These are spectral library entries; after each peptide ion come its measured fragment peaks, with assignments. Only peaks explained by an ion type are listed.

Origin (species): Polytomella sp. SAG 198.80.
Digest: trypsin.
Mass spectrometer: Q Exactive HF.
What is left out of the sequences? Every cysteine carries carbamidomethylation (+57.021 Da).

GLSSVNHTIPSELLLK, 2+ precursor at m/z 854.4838
#1 260.196;10 = y2
#2 373.278;7 = y3
#3 540.302;10 = PSELL internal
#4 602.801;10 = b12-H2O^2
#5 611.811;7 = b12^2
#6 653.390;9 = PSELLL internal
#7 667.348;11 = a7
#8 695.343;19 = b7
#9 769.434;11 = y14^2
#10 778.383;25 = b8-H2O
#11 796.392;30 = b8
#12 799.490;61 = y7
#13 845.473;19 = precursor-H2O^2
#14 891.466;50 = b9-H2O
#15 909.476;100 = b9
#16 912.580;18 = y8
#17 1013.626;30 = y9
#18 1150.684;28 = y10
#19 1204.588;30 = b12-H2O
#20 1222.608;77 = b12
#21 1264.728;27 = y11
#22 1335.682;68 = b13
#23 1448.776;34 = b14
Estimated confidence: secure